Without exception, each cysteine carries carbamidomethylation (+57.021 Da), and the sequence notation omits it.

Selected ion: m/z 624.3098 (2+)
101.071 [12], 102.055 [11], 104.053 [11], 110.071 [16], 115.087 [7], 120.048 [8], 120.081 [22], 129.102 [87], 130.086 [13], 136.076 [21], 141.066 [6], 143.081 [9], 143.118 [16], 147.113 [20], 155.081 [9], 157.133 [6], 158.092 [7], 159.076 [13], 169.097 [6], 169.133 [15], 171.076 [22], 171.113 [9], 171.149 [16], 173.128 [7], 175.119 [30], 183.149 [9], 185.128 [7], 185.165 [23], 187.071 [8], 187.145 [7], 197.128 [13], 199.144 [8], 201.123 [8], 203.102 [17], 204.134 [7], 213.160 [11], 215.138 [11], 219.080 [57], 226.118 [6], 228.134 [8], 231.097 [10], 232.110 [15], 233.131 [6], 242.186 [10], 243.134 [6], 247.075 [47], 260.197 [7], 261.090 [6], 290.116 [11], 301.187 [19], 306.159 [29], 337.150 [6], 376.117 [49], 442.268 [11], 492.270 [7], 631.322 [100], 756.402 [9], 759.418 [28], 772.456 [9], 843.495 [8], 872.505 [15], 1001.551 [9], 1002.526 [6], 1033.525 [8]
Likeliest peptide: DMQ[+0.9840]LKPVEMR (confidence 99%)
Chemical formula: C52H90N14O17S2
Monoisotopic mass: 1246.6050 Da
Mass error: +0.1 ppm
Residues the ladder does not order: D1-M2, P6-E8
Interpreted peaks:
y5	631.322
a2	219.080
b3	376.117
b2	247.075
y1	175.119
y2	306.159
y6	759.418
y7	872.505
M immonium	104.053
E immonium	102.055
y8	1001.551
y1-NH3	158.092
y8-H2O^2	492.270

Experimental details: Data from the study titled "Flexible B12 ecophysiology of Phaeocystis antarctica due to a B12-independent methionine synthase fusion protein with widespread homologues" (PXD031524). The sample comes from Phaeocystis antarctica. Digestion of the proteins employed trypsin. Analysis was carried out on Q Exactive.